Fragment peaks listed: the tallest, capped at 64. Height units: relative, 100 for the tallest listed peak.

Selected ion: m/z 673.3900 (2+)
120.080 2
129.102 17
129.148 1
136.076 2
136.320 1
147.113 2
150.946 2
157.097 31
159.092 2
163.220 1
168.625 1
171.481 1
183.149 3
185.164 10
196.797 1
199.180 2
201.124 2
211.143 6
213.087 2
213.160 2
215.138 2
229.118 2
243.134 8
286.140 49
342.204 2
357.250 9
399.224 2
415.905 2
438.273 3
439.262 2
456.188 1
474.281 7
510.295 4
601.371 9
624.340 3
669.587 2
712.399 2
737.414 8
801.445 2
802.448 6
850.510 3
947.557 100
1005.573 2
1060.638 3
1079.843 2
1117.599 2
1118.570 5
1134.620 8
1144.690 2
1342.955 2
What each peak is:
147.113  y(1)
438.273  y(3)
624.340  y(5)
737.414  y(6)
850.510  y(7)
947.557  y(8)
474.281  y(8)++
1060.638  y(9)
157.097  b(1)
286.140  b(2)
399.224  b(3)
129.102  a(1)
183.149  IP-CO internal
211.143  IP internal
215.138  EI-CO internal
243.134  EI internal
510.295  PLLAD internal
136.076  imm. Y
Suggested sequence: (+43.01)-LEIPLLADYKK, probability 85%
Modifications: carbamylation on the N-terminus | Elemental formula: C63H104N14O18 | Calculated mass: 1344.7653 Da | Matched intensity: 74%

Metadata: Species in the dataset: Spodoptera frugiperda and Trichoplusia ni. Experimental condition: strain: High Five; material: cells; extract: tryptic peptides, high pH reversed-phase prefractionated; method: MaxQuant Andromeda peak list, HCD FTMS. The protease used was trypsin. Fragments with a clear isotope pattern were recalculated as singly charged ions.